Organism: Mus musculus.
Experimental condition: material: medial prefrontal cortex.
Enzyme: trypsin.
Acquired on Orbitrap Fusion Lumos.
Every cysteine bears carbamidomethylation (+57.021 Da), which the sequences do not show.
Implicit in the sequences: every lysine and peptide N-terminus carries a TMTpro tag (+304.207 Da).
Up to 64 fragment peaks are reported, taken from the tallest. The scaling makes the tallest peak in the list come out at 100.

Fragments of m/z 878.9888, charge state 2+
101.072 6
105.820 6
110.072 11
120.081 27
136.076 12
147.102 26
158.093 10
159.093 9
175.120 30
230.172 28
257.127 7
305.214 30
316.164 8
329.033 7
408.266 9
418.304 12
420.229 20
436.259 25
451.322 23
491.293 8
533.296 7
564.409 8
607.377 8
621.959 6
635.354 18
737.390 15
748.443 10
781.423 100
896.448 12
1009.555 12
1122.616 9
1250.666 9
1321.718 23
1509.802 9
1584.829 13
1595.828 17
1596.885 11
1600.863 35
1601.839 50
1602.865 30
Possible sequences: {"MAQLLDTFLSTGR": 0.99}
Mods: only the fixed ones | Chemical formula: C71[13C]7H130N18[15N]2O23S | Calculated mass: 1755.9514 Da | Mass error: +6.6 ppm | Share of listed intensity explained: 47% | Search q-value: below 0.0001 | Stretches of unproven order: T7-F8, L9-G12
Assigned peaks:
ion	m/z
y7	781.423
intact tag	305.214
y1	175.120
imm(F)	120.081
b1	436.259
y12	1321.718
b3	635.354
y8	896.448
b4	748.443
y1-NH3	158.093
a1	408.266
y10	1122.616
y11	1250.666
y3-NH3	316.164
y5	533.296
imm(Q)	101.072